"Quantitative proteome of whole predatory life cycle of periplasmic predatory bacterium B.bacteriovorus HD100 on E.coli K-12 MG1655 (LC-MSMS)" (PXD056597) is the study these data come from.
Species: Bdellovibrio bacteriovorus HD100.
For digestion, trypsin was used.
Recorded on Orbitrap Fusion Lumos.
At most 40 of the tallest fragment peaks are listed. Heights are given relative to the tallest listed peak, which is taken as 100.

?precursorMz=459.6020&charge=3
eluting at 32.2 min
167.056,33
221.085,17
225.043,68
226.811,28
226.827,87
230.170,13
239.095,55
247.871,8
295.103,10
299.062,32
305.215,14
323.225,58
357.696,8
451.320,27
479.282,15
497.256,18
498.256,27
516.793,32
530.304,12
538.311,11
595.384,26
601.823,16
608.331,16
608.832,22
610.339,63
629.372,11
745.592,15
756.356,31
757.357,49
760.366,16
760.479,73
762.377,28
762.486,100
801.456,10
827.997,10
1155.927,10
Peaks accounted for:
305.22 → tag ion
479.28 → y9++
516.79 → b7++
530.30 → y5
629.37 → y6
801.46 → y8
Possible identities:
- (tmtpro)-DRATVANAVR	very likely, 90%
Molecular formula: C51[13C]7H102N18[15N]2O18
Monoisotopic mass: 1375.7857 Da
Precursor error: -1.1 ppm
Cleavages seen: 5 of 9
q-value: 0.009
Protein match: Chromosome partitioning protein (parB, Q6MGM0)
Location: 200-209